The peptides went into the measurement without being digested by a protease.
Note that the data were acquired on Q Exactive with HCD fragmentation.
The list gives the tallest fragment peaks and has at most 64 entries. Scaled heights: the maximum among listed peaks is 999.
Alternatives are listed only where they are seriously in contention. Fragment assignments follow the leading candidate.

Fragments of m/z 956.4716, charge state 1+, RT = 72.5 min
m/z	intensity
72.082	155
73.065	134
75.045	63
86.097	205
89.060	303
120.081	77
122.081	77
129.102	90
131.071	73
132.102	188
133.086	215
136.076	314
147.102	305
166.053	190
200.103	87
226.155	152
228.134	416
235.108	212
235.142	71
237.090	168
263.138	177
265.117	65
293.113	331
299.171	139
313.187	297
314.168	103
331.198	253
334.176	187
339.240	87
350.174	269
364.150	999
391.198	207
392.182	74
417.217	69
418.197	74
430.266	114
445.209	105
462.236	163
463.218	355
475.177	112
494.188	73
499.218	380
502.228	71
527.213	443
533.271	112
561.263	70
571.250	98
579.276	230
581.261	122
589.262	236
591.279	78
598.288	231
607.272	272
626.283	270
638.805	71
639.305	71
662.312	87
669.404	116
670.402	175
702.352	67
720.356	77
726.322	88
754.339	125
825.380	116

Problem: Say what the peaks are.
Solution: imm V 72.082, imm L/I 86.097, y1 132.102, imm Y 136.076, a2 265.117, b2 293.113, internal VQA 299.171, y3-18 313.187, y3 331.198, internal AYV 334.176, b3 364.150, internal YVQ 391.198, y4 430.266, internal AYVQ 462.236, internal EAYV 463.218, a4 499.218, b4 527.213, a5 598.288, b5 626.283, b6 754.339, b7 825.380

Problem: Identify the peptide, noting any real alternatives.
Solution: YEAYVQAL - 99%

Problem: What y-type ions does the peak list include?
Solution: y1, y3 and y4.

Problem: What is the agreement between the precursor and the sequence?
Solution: Computed m/z 956.4724, giving -0.8 ppm error.

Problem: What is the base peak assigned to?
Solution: The ion at m/z 364.150 is b3, corresponding to the first 3 residues (YEA), charge 1+.